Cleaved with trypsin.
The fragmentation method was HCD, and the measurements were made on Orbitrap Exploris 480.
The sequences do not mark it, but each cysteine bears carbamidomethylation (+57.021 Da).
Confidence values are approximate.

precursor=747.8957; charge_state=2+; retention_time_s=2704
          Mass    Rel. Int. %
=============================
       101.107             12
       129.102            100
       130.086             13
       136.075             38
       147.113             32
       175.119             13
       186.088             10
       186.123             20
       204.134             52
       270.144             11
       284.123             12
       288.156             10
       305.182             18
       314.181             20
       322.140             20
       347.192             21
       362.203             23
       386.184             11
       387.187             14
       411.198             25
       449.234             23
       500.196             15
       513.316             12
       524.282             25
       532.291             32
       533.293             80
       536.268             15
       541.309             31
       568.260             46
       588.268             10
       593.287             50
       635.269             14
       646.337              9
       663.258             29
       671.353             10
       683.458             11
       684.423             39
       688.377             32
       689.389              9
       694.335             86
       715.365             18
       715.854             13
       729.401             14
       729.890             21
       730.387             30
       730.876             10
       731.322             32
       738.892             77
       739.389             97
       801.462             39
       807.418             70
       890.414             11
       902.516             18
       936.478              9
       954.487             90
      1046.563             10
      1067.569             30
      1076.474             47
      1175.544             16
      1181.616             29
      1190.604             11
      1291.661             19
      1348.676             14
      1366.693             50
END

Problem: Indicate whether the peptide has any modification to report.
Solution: No, none.

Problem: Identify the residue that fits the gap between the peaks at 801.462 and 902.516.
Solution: The spacing of 101.054 matches threonine (T), whose residue mass is 101.048.

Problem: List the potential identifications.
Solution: KGQNLFITGSSGTGK (prob. 98%)

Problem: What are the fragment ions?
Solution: a1 101.107, y1-H2O 129.102, y1-NH3 130.086, y1 147.113, int. GQ 186.088, b2 186.123, y2 204.134, y3-NH3 288.156, y3 305.182, b3 314.181, y4 362.203, b4-NH3 411.198, y5 449.234, a5 513.316, b5-NH3 524.282, y6 536.268, b5 541.309, y7 593.287, b13++ 646.337, b6-NH3 671.353, b6 688.377, y8 694.335, precursor-H2O++ 738.892, precursor-NH3++ 739.389, b7 801.462, y9 807.418, b8 902.516, y10-H2O 936.478, y10 954.487, b10 1046.563, y11 1067.569, y12 1181.616, b12 1190.604, b13 1291.661, b14 1348.676, y14 1366.693
Likely interfering peptide: TGYVGETNDFTHR (2+, m/z 748.84): y1 175.119, b3 322.140, y7 890.414, y9 1076.474, y10 1175.544